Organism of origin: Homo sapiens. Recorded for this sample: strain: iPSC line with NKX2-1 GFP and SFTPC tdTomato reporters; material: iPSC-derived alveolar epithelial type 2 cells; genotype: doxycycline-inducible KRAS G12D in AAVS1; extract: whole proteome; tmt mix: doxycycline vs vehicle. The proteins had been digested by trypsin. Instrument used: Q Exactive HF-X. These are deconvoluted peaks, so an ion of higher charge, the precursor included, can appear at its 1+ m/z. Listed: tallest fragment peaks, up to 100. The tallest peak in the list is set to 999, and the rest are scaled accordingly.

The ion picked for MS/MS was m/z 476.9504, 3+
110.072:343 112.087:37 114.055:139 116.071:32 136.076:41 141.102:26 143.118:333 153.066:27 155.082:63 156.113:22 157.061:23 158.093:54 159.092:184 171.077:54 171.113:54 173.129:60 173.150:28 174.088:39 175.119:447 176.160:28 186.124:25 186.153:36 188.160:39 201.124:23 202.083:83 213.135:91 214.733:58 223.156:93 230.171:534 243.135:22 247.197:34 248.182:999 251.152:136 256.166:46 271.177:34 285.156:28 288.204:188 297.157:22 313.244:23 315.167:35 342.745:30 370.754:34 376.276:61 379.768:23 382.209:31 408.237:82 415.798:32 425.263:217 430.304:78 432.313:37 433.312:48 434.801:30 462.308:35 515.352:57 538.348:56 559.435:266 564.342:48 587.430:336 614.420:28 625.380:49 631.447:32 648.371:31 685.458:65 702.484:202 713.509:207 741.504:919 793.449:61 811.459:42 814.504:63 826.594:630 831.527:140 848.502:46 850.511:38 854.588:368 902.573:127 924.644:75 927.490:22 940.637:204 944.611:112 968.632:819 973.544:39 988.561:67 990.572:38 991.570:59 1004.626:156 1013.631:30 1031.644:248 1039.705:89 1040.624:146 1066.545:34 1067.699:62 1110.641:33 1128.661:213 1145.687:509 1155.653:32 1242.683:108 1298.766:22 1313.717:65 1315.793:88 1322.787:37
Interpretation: (ac)-AGLNSLEAVK(tmt)R [near certain, 99%]
PTMs: acetylation on the N-terminus and a TMT 6/10/11-plex tag on K10 | Chemical formula: C59[13C]4H110N17[15N]O19 | Precursor error: -0.4 ppm | Matched intensity: 26% | Bonds covered: 9 of 10 | Source protein: Tropomyosin alpha-4 chain (TPM4, P67936) | Residues: 2-12 | Organism: Homo sapiens | Measured neutral mass: 1427.829 Da | Order not fixed by the main ion series: V9-K10
Peak assignments:
ion	m/z
immonium R-NH3	112.087
b1	114.055
b2-H2O	153.066
y1-NH3	158.093
b2	171.077
y1	175.119
whole tag	230.171
a3	256.166
int(GLN)	285.156
int(LNS-H2O)	297.157
int(LNS)	315.167
y2-NH3	515.352
y8-H2O++	564.342
y3-NH3	614.420
y3	631.447
y4-NH3	685.458
y4	702.484
y5-NH3	814.504
y5	831.527
y6	944.611
y7-H2O	1013.631
y7	1031.644
y8-NH3	1128.661
y8	1145.687
y10-NH3	1298.766
y10	1315.793